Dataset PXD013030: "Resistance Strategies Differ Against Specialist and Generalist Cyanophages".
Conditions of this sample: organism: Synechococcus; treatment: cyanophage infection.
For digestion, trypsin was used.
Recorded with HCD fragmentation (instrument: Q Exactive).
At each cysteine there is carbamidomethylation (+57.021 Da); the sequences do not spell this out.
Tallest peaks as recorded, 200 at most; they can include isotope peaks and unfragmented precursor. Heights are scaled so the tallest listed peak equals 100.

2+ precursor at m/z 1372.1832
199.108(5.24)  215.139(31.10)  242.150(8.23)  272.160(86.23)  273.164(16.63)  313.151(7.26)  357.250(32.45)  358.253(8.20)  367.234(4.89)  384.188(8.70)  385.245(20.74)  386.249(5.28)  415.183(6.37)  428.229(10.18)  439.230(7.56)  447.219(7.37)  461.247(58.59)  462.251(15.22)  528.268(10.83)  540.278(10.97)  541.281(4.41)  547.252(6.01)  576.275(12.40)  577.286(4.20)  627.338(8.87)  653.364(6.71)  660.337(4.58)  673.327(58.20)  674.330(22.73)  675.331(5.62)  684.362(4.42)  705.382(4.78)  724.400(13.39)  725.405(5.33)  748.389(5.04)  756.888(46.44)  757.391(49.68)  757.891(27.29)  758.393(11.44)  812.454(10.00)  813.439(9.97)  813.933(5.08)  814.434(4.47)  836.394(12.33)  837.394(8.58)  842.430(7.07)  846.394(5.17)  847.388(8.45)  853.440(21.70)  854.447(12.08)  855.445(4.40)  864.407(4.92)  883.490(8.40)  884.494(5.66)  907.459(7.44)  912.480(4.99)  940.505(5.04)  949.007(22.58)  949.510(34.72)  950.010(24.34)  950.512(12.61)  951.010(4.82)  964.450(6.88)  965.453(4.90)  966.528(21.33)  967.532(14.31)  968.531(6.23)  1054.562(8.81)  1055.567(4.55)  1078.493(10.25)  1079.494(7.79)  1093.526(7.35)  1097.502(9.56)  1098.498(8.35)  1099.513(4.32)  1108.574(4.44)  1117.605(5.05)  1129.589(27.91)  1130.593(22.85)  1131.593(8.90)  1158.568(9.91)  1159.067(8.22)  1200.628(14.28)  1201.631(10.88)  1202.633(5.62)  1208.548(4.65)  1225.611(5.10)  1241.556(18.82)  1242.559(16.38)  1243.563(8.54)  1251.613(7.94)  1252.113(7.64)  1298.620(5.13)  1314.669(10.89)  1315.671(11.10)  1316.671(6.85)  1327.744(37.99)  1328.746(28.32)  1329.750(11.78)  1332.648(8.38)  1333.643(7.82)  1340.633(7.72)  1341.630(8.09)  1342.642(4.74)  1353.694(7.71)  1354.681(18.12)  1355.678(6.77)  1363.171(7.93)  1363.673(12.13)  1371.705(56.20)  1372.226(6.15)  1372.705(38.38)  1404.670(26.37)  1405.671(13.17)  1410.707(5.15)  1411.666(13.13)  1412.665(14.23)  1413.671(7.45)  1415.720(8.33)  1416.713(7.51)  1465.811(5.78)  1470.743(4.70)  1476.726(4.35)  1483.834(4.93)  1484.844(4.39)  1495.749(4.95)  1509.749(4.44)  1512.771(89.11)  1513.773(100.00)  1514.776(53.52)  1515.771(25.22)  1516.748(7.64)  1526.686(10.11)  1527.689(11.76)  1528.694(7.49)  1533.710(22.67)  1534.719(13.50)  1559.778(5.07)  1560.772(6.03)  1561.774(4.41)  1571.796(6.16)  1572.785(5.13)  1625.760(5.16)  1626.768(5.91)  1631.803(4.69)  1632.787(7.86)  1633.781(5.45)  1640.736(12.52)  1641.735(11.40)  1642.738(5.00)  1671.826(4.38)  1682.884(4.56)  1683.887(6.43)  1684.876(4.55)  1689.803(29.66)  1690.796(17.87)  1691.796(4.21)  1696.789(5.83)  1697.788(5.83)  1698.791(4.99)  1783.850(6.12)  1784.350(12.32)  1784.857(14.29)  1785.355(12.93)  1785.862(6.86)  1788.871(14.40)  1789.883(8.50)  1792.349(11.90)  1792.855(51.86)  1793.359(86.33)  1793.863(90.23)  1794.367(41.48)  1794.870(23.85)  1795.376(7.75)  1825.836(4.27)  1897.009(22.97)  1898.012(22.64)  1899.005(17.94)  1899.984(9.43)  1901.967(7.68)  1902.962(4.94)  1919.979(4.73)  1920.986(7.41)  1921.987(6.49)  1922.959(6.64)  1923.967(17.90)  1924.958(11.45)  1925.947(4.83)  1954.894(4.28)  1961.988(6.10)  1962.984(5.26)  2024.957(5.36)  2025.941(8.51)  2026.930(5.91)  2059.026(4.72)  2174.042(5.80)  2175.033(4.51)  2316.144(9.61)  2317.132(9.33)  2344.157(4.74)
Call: QLWPSTEIVGVEPVDADAMTQSLEK
Match confidence: 0.85
Not ruled out: something else 0.15
Mods: none
Cleavages seen: 12 of 24
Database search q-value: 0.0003
Peak assignments: 242.15 -> b2; 428.23 -> b3; 705.38 -> y6; 836.39 -> y16-H2O 2+; 907.46 -> y8; 1054.56 -> b9; 1055.57 -> b9 M+1; 1093.53 -> y10; 1158.57 -> y22 2+; 1159.07 -> y22 2+ M+1; 1208.55 -> y11; 1251.61 -> y23 2+; 1252.11 -> y23 2+ M+1; 1363.17 -> precursor-H2O 2+; 1363.67 -> precursor-H2O 2+ M+1; 1404.67 -> y13; 1405.67 -> y13 M+1; 1533.71 -> y14; 1534.72 -> y14 M+1; 1632.79 -> y15; 1633.78 -> y15 M+1; 1689.80 -> y16; 1690.80 -> y16 M+1; 1691.80 -> y16 M+2; 1788.87 -> y17; 1789.88 -> y17 M+1; 1901.97 -> y18; 1902.96 -> y18 M+1; 2316.14 -> y22; 2317.13 -> y22 M+1